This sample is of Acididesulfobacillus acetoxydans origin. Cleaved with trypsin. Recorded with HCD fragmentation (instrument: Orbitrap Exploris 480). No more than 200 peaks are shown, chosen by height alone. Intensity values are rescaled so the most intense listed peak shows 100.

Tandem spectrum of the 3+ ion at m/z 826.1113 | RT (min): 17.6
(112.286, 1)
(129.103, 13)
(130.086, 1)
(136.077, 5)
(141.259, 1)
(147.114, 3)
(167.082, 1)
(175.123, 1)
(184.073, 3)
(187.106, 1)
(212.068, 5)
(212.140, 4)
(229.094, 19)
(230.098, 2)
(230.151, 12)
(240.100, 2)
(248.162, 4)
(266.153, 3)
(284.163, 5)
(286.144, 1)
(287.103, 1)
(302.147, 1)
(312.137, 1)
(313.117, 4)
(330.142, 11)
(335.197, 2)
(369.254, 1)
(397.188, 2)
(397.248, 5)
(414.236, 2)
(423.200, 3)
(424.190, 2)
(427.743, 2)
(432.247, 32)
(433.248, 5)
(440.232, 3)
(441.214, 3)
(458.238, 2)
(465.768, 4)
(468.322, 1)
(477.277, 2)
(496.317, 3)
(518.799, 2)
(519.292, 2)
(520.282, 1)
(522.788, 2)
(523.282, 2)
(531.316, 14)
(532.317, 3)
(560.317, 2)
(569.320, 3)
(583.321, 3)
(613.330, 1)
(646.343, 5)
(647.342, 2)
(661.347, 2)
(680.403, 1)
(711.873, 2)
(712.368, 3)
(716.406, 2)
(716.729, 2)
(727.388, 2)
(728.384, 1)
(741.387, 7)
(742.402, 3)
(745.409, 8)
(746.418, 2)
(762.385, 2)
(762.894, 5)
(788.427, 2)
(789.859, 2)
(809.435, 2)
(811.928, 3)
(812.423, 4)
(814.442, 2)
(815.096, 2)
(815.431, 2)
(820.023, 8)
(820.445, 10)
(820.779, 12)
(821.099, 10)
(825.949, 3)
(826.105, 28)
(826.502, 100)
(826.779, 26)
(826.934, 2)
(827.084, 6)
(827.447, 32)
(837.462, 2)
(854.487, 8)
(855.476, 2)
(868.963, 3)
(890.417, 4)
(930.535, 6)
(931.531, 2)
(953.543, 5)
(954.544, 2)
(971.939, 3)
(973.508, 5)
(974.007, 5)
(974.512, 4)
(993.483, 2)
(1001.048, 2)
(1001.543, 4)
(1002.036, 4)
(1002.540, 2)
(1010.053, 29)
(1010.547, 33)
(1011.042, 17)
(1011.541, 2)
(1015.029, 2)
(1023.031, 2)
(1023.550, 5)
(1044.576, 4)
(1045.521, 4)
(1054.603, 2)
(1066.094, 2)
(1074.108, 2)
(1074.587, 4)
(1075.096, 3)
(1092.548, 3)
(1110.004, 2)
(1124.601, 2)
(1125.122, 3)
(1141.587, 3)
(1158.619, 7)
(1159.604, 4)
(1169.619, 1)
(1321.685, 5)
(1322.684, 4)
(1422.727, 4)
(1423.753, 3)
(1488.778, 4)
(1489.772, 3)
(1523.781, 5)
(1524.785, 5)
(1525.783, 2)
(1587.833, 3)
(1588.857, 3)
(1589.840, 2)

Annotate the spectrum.
147.114 -> y(1) +K, 248.162 -> y(2) +T, 335.197 -> y(3) +S, 432.247 -> y(4) +P, 531.316 -> y(5) +V, 646.343 -> y(6) +D, 745.409 -> y(7) +V, 930.535 -> y(9) +GK, 465.768 -> y(9)^2, 1044.576 -> y(10) +N, 522.788 -> y(10)^2, 1158.619 -> y(11) +N, 1321.685 -> y(12) +Y, 661.347 -> y(12)^2, 1422.727 -> y(13) +T, 711.873 -> y(13)^2, 1523.781 -> y(14) +T, 762.385 -> y(14)^2, 811.928 -> y(15)^2 +V, 1010.053 -> y(19)^2, 1074.108 -> y(20)^2 +K, 1124.601 -> y(21)^2 +T, 229.094 -> b(2) +NN, 330.142 -> b(3) +T, 458.238 -> b(4) +K, 741.387 -> b(7) +PSV, 854.487 -> b(8) +I, 427.743 -> b(8)^2, 953.543 -> b(9) +V, 477.277 -> b(9)^2, 1054.603 -> b(10) +T, 973.508 -> b(18)^2, 1023.031 -> b(19)^2 +V, 129.103 -> y(1)-18, 130.086 -> y(1)-17, 230.151 -> y(2)-18, 414.236 -> y(4)-18, 1141.587 -> y(11)-17, 1001.048 -> y(19)-18^2, 1001.543 -> y(19)-17^2, 212.068 -> b(2)-17, 312.137 -> b(3)-18, 313.117 -> b(3)-17, 440.232 -> b(4)-18, 441.214 -> b(4)-17, 837.462 -> b(8)-17, 518.799 -> b(10)-18^2, 519.292 -> b(10)-17^2, 569.320 -> b(11)-18^2, 302.147 -> a(3), 820.445 -> precursor-17^3, 266.153 -> internal PSV-18, 284.163 -> internal PSV, 286.144 -> internal PST, 397.248 -> internal PSVI, 496.317 -> internal PSVIV, 136.077 -> imm Y, 230.098 -> b(2)+i, 433.248 -> y(4)+i, 532.317 -> y(5)+i, 647.342 -> y(6)+i, 746.418 -> y(7)+i, 812.423 -> y(15)^2+i, 820.779 -> precursor-17^3+i, 931.531 -> y(9)+i, 954.544 -> b(9)+i, 974.007 -> b(18)^2+i, 974.512 -> b(18)^2+2i, 1002.036 -> y(19)-17^2+i, 1002.540 -> y(19)-17^2+2i, 1010.547 -> y(19)^2+i, 1011.042 -> y(19)^2+2i, 1011.541 -> y(19)^2+3i, 1322.684 -> y(12)+i, 1524.785 -> y(14)+i, 1525.783 -> y(14)+2i

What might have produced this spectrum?
1. NNTKPSVIVTTYNNGKVDVPSTK | very high, 99%

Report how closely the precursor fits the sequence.
Calculated m/z 826.1062 implies an error of +6.1 ppm.